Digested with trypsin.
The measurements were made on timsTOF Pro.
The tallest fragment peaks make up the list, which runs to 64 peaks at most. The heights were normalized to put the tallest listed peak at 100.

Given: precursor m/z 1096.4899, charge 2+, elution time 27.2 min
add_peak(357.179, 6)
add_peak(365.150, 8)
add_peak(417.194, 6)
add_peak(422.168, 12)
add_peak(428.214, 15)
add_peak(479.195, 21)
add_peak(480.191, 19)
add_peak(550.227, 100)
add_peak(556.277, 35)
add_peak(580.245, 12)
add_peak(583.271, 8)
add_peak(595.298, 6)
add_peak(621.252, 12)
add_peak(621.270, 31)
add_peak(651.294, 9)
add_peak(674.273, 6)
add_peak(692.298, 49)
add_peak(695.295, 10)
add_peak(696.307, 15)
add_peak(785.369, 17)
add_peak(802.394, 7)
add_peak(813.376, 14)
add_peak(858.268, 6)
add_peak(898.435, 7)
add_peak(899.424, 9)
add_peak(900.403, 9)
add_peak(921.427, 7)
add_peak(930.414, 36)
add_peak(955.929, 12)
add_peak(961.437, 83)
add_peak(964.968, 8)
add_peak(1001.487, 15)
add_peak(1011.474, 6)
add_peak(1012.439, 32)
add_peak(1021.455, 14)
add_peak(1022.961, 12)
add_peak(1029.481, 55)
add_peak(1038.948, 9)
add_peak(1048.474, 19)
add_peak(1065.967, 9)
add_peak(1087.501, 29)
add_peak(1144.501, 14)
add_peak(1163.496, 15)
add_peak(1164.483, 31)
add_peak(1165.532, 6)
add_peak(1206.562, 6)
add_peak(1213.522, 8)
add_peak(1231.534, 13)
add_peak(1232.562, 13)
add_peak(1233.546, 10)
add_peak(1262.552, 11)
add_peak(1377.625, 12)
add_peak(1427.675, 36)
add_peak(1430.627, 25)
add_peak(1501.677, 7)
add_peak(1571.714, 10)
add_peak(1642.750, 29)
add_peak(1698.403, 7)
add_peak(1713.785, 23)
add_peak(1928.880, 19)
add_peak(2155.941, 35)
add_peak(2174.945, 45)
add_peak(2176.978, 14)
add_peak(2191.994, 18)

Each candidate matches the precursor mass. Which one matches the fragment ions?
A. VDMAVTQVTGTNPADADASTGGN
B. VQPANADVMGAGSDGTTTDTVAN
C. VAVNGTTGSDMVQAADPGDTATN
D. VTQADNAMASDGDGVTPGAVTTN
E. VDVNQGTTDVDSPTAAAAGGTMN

The answer is E.

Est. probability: 99%
Fragment annotation:
357.179: int(SPTA)
365.150: y3
417.194: int(TTDV)
422.168: y4
428.214: b4
479.195: y5
550.227: y6
556.277: b5
621.270: y7
692.298: y8
930.414: b9
961.437: y11
1001.487: a10
1011.474: b10-H2O
1012.439: b10-NH3
1029.481: b10
1048.474: y12
1087.501: precursor-H2O²⁺
1144.501: b11
1163.496: y13
1213.522: b12-H2O
1231.534: b12
1262.552: y14
1571.714: b16
1642.750: b17
1713.785: b18
1928.880: b21